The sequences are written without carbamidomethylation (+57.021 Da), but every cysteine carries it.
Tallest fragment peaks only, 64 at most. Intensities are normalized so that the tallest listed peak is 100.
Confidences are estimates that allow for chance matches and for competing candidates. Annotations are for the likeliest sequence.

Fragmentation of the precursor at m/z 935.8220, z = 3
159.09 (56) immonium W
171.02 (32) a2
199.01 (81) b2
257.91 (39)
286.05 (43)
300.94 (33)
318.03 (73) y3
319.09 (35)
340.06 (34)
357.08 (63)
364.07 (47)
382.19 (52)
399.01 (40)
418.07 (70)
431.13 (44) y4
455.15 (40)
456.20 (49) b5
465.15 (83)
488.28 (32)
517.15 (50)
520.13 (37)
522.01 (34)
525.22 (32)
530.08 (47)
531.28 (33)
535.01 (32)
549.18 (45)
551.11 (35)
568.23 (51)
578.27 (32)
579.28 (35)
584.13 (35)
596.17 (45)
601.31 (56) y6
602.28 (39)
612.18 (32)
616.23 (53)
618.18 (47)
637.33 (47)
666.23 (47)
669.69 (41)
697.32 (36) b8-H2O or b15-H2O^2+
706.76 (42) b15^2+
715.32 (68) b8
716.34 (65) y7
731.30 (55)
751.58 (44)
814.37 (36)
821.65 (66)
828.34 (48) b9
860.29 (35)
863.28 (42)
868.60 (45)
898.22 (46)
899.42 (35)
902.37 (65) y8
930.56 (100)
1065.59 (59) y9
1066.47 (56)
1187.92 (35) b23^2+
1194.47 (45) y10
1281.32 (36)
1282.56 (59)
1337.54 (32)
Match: VVVTGMGAITPIGNTLSEYWDGLLNGK 0.99
Modifications: none | Elemental formula: C126H201N31O39S | Calculated mass: 2804.4419 Da | Error: +0.8 ppm | Bond coverage: 12 of 26 | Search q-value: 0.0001 | Organism: Trichodesmium erythraeum | Order taken from the database: V3-G5, M6-A8, T10-T15, L16-S17, G22-L23, N25-K27

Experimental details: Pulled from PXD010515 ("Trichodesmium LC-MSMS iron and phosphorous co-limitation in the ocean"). The biological source of the sample is Trichodesmium erythraeum IMS101. Recorded for this sample: strain: IMS101. Cleaved with trypsin. The instrument used was Orbitrap Fusion. Fragments were measured at unit resolution, so match them within 0.5 m/z.